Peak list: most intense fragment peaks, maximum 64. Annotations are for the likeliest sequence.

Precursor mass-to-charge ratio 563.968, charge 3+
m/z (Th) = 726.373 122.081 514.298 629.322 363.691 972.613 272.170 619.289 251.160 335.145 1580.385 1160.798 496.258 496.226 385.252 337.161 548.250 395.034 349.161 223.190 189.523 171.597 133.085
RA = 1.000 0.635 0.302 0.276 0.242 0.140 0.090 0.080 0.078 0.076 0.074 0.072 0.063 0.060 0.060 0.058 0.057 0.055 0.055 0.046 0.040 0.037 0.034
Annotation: y2 at 272.170, y3 at 385.252, y4 at 514.298, y5 at 629.322, y6 at 726.373, y6^2 at 363.691, b6-H2O at 619.289
Proposed peptides: {"TAGMYLITIPDELPR": "90%"}
Modifications: none
Monoisotopic mass: 1688.8807 Da
Explained intensity: 56%
Cleavages seen: 5 of 14
Protein match: Clathrin heavy chain (SS50377_14164, V6LQ88)
Taxon: Spironucleus salmonicida
Order not shown by the fragments: T1-I9, P14-R15

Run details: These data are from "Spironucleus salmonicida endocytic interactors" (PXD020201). Species sampled: Spironucleus salmonicida. Sample details: extract: native anti-HA co-immunoprecipitation eluate. The peptides come from proteins digested with trypsin. The data come from Orbitrap Fusion Lumos.